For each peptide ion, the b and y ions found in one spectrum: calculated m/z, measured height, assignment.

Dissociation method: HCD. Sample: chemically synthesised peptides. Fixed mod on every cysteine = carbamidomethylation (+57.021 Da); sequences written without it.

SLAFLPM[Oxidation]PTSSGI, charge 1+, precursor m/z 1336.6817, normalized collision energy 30
189.123	1 [y2+]
201.123	4 [b2+]
272.160	18 [b3+]
363.187	4 [y4+]
419.229	18 [b4+]
464.235	3 [y5+]
532.313	7 [b5+]
561.288	94 [y6+]
629.366	3 [b6+]
708.323	5 [y7+]
776.401	3 [b7+]
805.376	100 [y8+]
918.460	9 [y9+]

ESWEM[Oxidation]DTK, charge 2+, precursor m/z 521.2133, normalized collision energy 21
147.113	22 [y1+]
217.082	12 [b2+]
248.160	30 [y2+]
363.187	41 [y3+]
403.161	2 [b3+]
413.176	83 [y6++]
456.692	14 [y7++]
510.223	97 [y4+]
532.204	2 [b4+]
639.265	100 [y5+]
794.266	5 [b6+]
825.345	51 [y6+]
912.377	5 [y7+]

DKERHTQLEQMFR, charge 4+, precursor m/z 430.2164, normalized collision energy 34
161.597	2 [y2++]
175.119	83 [y1+]
227.118	2 [y3++]
244.129	5 [b2+]
291.147	2 [y4++]
299.151	7 [b7+++]
322.187	100 [y2+]
333.670	9 [b5++]
379.860	2 [b9+++]
384.193	17 [b6++]
448.223	94 [b7++]
449.231	8 [y10+++]
453.228	67 [y3+]
504.765	34 [b8++]
515.249	2 [b12+++]
529.273	2 [b4+]
569.286	28 [b9++]
581.286	29 [y4+]
633.315	6 [b10++]
666.332	4 [b5+]
710.329	2 [y5+]
767.379	3 [b6+]
895.438	3 [b7+]

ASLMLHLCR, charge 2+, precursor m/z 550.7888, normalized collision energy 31
159.076	10 [b2+]
175.119	23 [y1+]
272.160	24 [b3+]
293.150	24 [y4++]
335.150	19 [y2+]
349.692	14 [y5++]
403.201	13 [b4+]
415.212	19 [y6++]
448.234	40 [y3+]
471.754	30 [y7++]
515.270	18 [y8++]
516.285	7 [b5+]
585.293	100 [y4+]
653.344	8 [b6+]
698.377	76 [y5+]
829.417	60 [y6+]
942.501	13 [y7+]

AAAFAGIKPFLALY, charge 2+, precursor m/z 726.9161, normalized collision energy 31
143.081	29 [b2+]
182.081	47 [y1+]
214.119	68 [b3+]
295.165	69 [y2+]
361.187	39 [b4+]
432.224	18 [b5+]
487.777	4 [b10++]
489.246	23 [b6+]
544.319	9 [b11++]
579.837	6 [b12++]
602.330	35 [b7+]
723.408	20 [y6+]
730.425	4 [b8+]
851.503	19 [y7+]
964.587	4 [y8+]
974.546	17 [b10+]
1021.608	34 [y9+]
1087.630	34 [b11+]
1092.645	29 [y10+]
1158.667	100 [b12+]
1239.714	4 [y11+]
1271.751	10 [b13+]

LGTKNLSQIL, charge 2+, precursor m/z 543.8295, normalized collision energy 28
132.102	11 [y1+]
171.113	9 [b2+]
245.186	29 [y2+]
373.245	13 [y3+]
400.255	2 [b4+]
421.740	43 [b8++]
460.277	3 [y4+]
478.282	20 [b9++]
514.298	2 [b5+]
627.382	8 [b6+]
714.414	10 [b7+]
842.473	100 [b8+]
955.557	14 [b9+]

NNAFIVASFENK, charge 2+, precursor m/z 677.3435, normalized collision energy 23
147.113	2 [y1+]
229.093	69 [b2+]
261.156	8 [y2+]
300.130	96 [b3+]
390.198	5 [y3+]
447.199	47 [b4+]
527.782	1 [y9++]
537.267	12 [y4+]
560.283	26 [b5+]
563.301	1 [y10++]
620.322	1 [y11++]
624.299	30 [y5+]
659.351	11 [b6+]
695.336	57 [y6+]
730.388	6 [b7+]
794.404	100 [y7+]
817.420	2 [b8+]
907.488	91 [y8+]
1054.557	87 [y9+]
1093.531	1 [b10+]
1125.594	41 [y10+]

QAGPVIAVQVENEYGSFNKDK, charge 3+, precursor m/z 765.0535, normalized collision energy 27
147.113	4 [y1+]
200.103	31 [b2+]
257.124	10 [b3+]
262.140	8 [y2+]
390.235	4 [y3+]
453.246	2 [b5+]
479.735	6 [y8++]
504.278	6 [y4+]
566.330	4 [b6+]
601.278	8 [y10++]
637.367	4 [b7+]
651.346	4 [y5+]
665.799	6 [y11++]
715.333	10 [y12++]
736.435	2 [b8+]
738.378	6 [y6+]
779.363	18 [y13++]
795.400	22 [y7+]
828.897	31 [y14++]
864.415	100 [y15++]
920.957	80 [y16++]
958.463	20 [y8+]
970.492	10 [y17++]
1019.018	20 [y18++]
1047.529	47 [y19++]
1083.047	10 [y20++]
1087.505	6 [y9+]
1201.548	12 [y10+]
1330.591	14 [y11+]
1429.659	10 [y12+]
1557.718	6 [y13+]

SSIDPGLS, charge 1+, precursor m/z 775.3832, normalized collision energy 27
175.071	4 [b2+]
219.134	3 [y2+]
276.155	2 [y3+]
288.155	1 [b3+]
373.208	100 [y4+]
403.182	9 [b4+]
488.235	13 [y5+]
500.235	1 [b5+]
557.257	8 [b6+]
670.341	32 [b7+]

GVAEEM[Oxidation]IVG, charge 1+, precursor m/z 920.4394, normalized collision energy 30
157.097	12 [b2+]
175.108	5 [y2+]
228.134	27 [b3+]
288.192	5 [y3+]
357.177	32 [b4+]
435.227	25 [y4+]
486.219	51 [b5+]
564.270	5 [y5+]
633.255	100 [b6+]
746.339	82 [b7+]
845.407	22 [b8+]

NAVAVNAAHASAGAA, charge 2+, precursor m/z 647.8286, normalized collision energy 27
161.092	25 [y2+]
186.087	61 [b2+]
285.156	99 [b3+]
328.162	5 [y8++]
356.193	57 [b4+]
455.261	10 [b5+]
470.236	6 [y11++]
555.289	11 [y13++]
567.786	24 [b13++]
584.279	14 [y7+]
603.305	100 [b14++]
655.316	13 [y8+]
726.353	11 [y9+]
840.396	38 [y10+]
848.437	5 [b9+]
939.464	69 [y11+]
1010.501	77 [y12+]
1109.570	22 [y13+]
1134.565	20 [b13+]